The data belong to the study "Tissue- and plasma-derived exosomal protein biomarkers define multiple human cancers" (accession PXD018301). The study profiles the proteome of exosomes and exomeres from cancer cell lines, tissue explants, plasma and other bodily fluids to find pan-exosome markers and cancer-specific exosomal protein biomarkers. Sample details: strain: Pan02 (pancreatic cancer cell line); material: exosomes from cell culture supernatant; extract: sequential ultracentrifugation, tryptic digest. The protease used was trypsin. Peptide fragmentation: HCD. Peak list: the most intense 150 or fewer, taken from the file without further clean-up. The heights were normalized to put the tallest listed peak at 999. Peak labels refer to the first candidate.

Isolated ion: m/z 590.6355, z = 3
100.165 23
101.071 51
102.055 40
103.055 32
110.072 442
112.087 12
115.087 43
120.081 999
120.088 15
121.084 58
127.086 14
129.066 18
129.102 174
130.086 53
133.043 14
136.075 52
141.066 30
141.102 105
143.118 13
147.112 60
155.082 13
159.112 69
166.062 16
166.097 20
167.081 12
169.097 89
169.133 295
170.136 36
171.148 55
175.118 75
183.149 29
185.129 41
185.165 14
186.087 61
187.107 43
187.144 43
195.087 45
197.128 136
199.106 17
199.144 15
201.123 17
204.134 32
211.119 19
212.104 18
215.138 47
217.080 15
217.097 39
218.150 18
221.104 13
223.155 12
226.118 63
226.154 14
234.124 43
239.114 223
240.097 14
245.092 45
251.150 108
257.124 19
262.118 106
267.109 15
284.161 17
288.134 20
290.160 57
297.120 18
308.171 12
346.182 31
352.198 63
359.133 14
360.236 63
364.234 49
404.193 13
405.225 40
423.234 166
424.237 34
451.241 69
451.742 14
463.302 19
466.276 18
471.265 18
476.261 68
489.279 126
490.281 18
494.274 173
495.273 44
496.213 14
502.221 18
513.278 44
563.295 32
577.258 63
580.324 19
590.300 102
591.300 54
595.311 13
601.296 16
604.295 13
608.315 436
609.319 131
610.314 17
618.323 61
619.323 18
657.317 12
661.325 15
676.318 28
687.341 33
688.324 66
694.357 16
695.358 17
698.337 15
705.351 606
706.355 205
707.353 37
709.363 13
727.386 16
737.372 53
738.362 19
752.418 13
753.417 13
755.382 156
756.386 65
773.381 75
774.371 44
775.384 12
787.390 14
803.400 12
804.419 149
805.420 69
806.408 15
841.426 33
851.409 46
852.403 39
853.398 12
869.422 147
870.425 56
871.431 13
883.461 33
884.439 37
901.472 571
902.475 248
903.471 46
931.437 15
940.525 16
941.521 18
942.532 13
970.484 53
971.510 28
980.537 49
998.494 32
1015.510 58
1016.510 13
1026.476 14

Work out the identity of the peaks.
| m/z | ion |
|---|---|
| 147.11 | y1 |
| 204.13 | y2 |
| 360.24 | y3 |
| 489.28 | y4 |
| 618.32 | y5 |
| 705.35 | y6 |
| 804.42 | y7 |
| 901.47 | y8 |
| 451.24 | y8 2+ |
| 1015.51 | y9 |
| 239.11 | b2 |
| 352.20 | b3 |
| 423.23 | b4 |
| 494.27 | b5 |
| 608.32 | b6 |
| 755.38 | b7 |
| 869.42 | b8 |
| 129.10 | y1-H2O |
| 130.09 | y1-NH3 |
| 187.11 | y2-NH3 |
| 471.27 | y4-H2O |
| 601.30 | y5-NH3 |
| 687.34 | y6-H2O |
| 688.32 | y6-NH3 |
| 787.39 | y7-NH3 |
| 883.46 | y8-H2O |
| 884.44 | y8-NH3 |
| 998.49 | y9-NH3 |
| 221.10 | b2-H2O |
| 405.23 | b4-H2O |
| 476.26 | b5-H2O |
| 737.37 | b7-H2O |
| 738.36 | b7-NH3 |
| 851.41 | b8-H2O |
| 803.40 | b15-H2O 2+ |
| 211.12 | a2 |
| 466.28 | a5 |
| 580.32 | a6 |
| 727.39 | a7 |
| 841.43 | a8 |
| 169.13 | int. PV-CO |
| 185.13 | int. LA |
| 186.09 | int. AN |
| 187.14 | int. TL-CO |
| 197.13 | int. PV |
| 212.10 | int. NP |
| 215.14 | int. TL |
| 217.08 | int. SE |
| 234.12 | int. NF-CO |
| 257.12 | int. AAN |
| 262.12 | int. NF |
| 284.16 | int. PVS |
| 404.19 | int. AANF |
| 102.06 | immonium E |
| 110.07 | immonium H |
| 112.09 | immonium R-NH3 |
| 120.08 | immonium F |
| 121.08 | immonium F iso1 |
| 170.14 | int. PV-CO iso1 |
| 424.24 | b4 iso1 |
| 451.74 | y8 2+ iso1 |
| 490.28 | y4 iso1 |
| 495.27 | b5 iso1 |
| 609.32 | b6 iso1 |
| 619.32 | y5 iso1 |
| 706.36 | y6 iso1 |
| 707.35 | y6 iso2 |
| 756.39 | b7 iso1 |
| 805.42 | y7 iso1 |
| 870.43 | b8 iso1 |
| 871.43 | b8 iso2 |
| 902.48 | y8 iso1 |
| 903.47 | y8 iso2 |
| 1016.51 | y9 iso1 |

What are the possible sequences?
HTLAANFNPVSEERGK (confidence 99%)